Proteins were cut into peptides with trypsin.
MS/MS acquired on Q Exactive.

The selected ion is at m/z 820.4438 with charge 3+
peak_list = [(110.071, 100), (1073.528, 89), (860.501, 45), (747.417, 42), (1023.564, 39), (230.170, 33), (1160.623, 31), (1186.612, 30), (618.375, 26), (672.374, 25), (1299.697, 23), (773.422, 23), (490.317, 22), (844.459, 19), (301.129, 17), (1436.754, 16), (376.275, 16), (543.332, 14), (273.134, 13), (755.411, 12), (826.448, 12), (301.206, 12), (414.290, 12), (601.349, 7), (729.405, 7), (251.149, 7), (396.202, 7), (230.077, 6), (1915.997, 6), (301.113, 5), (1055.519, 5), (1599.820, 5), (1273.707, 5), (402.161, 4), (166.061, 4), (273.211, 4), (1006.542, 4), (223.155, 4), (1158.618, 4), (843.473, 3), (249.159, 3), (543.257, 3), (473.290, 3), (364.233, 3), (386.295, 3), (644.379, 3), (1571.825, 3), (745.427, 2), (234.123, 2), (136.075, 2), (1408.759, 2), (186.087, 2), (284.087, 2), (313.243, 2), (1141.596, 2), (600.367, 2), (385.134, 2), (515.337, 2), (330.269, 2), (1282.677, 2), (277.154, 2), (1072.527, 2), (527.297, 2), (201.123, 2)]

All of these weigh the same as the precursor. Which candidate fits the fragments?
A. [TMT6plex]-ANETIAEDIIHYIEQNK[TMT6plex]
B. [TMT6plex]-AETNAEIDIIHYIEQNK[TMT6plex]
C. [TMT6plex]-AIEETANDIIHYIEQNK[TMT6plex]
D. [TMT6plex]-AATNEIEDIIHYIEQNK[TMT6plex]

C, i.e. [TMT6plex]-AIEETANDIIHYIEQNK[TMT6plex].

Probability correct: 99%
What each peak is:
- immonium H, 110.07
- immonium Y, 136.08
- AN internal, 186.09
- IH-CO internal, 223.16
- ND internal, 230.08
- whole tag, 230.17
- YI-CO internal, 249.16
- IH internal, 251.15
- HY-CO internal, 273.13
- a1, 273.21
- YI internal, 277.15
- AND internal, 301.11
- HY internal, 301.13
- b1, 301.21
- IIH internal, 364.23
- y1, 376.28
- a2, 386.30
- TAND internal, 402.16
- b2, 414.29
- y2-NH3, 473.29
- y2, 490.32
- a3, 515.34
- IIHY internal, 527.30
- HYIE internal, 543.26
- b3, 543.33
- y3-H2O, 600.37
- y3-NH3, 601.35
- y3, 618.38
- a4, 644.38
- b4, 672.37
- y4-H2O, 729.41
- a5, 745.43
- y4, 747.42
- b5-H2O, 755.41
- b5, 773.42
- b6-H2O, 826.45
- y5-NH3, 843.47
- b6, 844.46
- y5, 860.50
- y6-NH3, 1006.54
- y6, 1023.56
- b8-H2O, 1055.52
- b8, 1073.53
- a9, 1158.62
- y7, 1160.62
- b9, 1186.61
- y8, 1273.71
- b10-NH3, 1282.68
- b10, 1299.70
- a11, 1408.76
- b11, 1436.75
- a12, 1571.83
- b12, 1599.82